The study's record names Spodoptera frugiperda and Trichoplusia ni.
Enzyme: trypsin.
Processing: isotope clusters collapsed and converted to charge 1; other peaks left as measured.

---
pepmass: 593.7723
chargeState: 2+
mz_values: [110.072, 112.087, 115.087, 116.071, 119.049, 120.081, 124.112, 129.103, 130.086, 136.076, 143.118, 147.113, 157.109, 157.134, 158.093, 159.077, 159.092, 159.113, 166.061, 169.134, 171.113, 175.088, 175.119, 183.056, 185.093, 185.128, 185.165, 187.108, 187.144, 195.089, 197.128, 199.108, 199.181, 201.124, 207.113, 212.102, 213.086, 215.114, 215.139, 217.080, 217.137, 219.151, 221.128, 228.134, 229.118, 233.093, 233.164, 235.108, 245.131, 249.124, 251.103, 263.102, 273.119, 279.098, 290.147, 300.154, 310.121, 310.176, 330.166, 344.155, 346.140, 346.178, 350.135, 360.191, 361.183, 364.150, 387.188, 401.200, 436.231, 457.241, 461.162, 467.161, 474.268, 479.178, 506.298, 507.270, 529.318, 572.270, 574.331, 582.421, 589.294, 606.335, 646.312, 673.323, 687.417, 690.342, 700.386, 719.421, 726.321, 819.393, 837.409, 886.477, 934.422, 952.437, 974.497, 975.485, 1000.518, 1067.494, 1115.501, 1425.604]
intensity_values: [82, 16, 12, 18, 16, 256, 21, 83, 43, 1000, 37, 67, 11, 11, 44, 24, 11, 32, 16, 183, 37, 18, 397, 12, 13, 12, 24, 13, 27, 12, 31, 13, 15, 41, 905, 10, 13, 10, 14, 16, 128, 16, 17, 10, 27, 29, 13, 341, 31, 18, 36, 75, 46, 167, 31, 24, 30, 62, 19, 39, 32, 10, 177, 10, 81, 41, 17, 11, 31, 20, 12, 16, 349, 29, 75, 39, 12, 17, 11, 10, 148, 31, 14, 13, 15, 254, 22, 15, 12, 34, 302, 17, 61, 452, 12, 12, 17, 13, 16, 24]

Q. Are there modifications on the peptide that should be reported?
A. Modifications to report: none.

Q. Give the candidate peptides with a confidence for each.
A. AYDFTDLADR, 0.99

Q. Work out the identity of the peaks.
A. 175.119: y1 | 290.147: y2 | 361.183: y3 | 474.268: y4 | 589.294: y5 | 690.342: y6 | 837.409: y7 | 952.437: y8 | 1115.501: y9 | 235.108: b2 | 350.135: b3 | 157.109: y1-18 | 158.093: y1-17 | 273.119: y2-17 | 344.155: y3-17 | 457.241: y4-17 | 572.270: y5-17 | 819.393: y7-18 | 934.422: y8-18 | 207.113: a2 | 157.134: internal-LA-28 | 185.128: internal-LA | 201.124: internal-DL-28 | 217.080: internal-TD | 221.128: internal-FT-28 | 229.118: internal-DL | 249.124: internal-FT | 251.103: internal-YD-28 | 263.102: internal-DF | 279.098: internal-YD | 300.154: internal-DLA | 330.166: internal-TDL | 346.140: internal-DFT-18 | 364.150: internal-DFT | 401.200: internal-TDLA | 479.178: internal-DFTD | 112.087: immonium R-17 | 120.081: immonium F | 136.076: immonium Y

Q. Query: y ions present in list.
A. y1, y2, y3, y4, y5, y6, y7, y8 and y9.

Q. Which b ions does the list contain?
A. b2 and b3.

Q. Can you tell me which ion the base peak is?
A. Peak at m/z 136.076, assigned immonium Y: the immonium ion of tyrosine.